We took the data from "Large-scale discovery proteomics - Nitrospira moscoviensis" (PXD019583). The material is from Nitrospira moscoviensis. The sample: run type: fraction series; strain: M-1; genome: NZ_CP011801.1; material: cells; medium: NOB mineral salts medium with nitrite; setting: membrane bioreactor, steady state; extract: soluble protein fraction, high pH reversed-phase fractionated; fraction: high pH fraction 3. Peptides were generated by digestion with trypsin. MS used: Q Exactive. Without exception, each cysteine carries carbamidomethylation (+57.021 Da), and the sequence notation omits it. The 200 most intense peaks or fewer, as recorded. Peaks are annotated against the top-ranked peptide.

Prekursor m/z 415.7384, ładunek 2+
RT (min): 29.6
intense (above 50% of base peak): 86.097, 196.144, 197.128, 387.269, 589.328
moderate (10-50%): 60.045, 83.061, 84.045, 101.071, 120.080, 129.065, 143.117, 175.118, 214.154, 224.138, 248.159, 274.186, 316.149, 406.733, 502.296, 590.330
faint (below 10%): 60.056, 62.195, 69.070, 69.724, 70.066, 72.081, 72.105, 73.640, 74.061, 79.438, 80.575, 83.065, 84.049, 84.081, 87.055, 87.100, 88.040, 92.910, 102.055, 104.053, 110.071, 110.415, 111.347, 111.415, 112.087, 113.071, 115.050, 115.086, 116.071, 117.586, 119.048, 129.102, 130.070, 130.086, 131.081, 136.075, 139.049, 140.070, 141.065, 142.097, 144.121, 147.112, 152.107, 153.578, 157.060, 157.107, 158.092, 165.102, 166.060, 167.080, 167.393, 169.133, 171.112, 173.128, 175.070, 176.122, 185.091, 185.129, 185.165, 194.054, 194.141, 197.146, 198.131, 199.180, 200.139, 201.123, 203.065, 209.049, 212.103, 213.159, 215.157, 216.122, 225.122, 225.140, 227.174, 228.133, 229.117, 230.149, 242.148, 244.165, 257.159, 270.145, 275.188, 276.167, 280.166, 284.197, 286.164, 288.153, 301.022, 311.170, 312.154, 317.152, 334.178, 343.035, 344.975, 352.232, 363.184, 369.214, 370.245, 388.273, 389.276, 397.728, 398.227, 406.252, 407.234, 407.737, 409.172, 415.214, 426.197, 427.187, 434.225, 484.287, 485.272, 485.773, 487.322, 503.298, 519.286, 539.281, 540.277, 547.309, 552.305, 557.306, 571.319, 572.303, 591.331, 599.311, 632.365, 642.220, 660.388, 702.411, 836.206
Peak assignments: 175.12 is y1; 274.19 is y2; 387.27 is y3; 502.30 is y4; 589.33 is y5; 702.41 is y6; 242.15 is b2; 157.11 is y1-H2O; 158.09 is y1-NH3; 257.16 is y2-NH3; 370.25 is y3-NH3; 484.29 is y4-H2O; 485.27 is y4-NH3; 571.32 is y5-H2O; 572.30 is y5-NH3; 286.16 is y5-H2O++; 224.14 is b2-H2O; 225.12 is b2-NH3; 311.17 is b3-H2O; 312.15 is b3-NH3; 426.20 is b4-H2O; 539.28 is b5-H2O; 101.07 is a1; 214.15 is a2; 406.73 is precursor-H2O++; 173.13 is int(IS-CO); 175.07 is int(SD-CO); 185.17 is int(LV-CO); 201.12 is int(IS); 203.07 is int(SD); 213.16 is int(LV); 229.12 is int(DL); 316.15 is int(ISD); 415.21 is int(SDLV); 60.05 is imm(S); 72.08 is imm(V); 84.05 is imm(Q-NH3); 86.10 is imm(L/I); 88.04 is imm(D); 112.09 is imm(R-NH3); 87.10 is imm(L/I) 13C; 176.12 is y1 13C; 215.16 is a2 13C; 225.14 is b2-H2O 13C; 275.19 is y2 13C; 317.15 is int(ISD) 13C; 388.27 is y3 13C; 389.28 is y3 13C2; 407.23 is precursor-H2O++ 13C; 407.74 is precursor-H2O++ 13C2; 503.30 is y4 13C; 590.33 is y5 13C; 591.33 is y5 13C2
Likeliest peptide: QISDLVR
Match confidence: confident
Calculated monoisotopic mass: 829.4658 Da
Share of listed intensity explained: 57%
Cleavages seen: 6 of 6
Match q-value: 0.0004
Protein: GatB/YqeY domain-containing protein (NITMOv2_1125, A0A0K2G9A9)
Species: Nitrospira moscoviensis
Order not fixed by the main ion series: none